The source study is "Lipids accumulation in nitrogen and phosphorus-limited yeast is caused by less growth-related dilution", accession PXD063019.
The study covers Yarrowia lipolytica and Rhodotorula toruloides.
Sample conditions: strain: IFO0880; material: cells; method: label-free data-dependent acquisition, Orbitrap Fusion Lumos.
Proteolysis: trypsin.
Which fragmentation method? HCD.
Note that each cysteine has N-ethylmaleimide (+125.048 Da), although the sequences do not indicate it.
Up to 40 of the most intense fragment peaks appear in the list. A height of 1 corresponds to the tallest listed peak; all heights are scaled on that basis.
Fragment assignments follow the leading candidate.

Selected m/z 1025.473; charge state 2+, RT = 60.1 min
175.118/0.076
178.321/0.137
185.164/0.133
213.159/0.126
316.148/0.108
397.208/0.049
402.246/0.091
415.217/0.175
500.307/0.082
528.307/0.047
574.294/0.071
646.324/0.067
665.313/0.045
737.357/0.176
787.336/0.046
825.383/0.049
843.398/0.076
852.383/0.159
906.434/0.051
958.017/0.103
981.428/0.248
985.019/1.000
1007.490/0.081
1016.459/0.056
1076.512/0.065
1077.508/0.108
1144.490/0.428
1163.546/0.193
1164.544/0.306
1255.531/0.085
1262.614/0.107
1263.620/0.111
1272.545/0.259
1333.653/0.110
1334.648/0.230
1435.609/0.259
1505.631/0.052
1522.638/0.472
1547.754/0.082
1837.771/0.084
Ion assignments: y1 at 175.12, a2 at 185.16, b2 at 213.16, int. LSD at 316.15, b4-H2O at 397.21, y3 at 402.25, b4 at 415.22, a5 at 500.31, b5 at 528.31, y5 at 574.29, y6 at 737.36, y7 at 852.38, y8 at 981.43, parent-H2O²⁺ at 1016.46, y9 at 1144.49, y10-NH3 at 1255.53, y10 at 1272.55, y11 at 1435.61, y12 at 1522.64, y15 at 1837.77
Top hit: VLSDISYQYEDYGDNIR [50%] / VLSDISYQYEDYGDNLR [50%]
Leucine and isoleucine cannot be told apart here.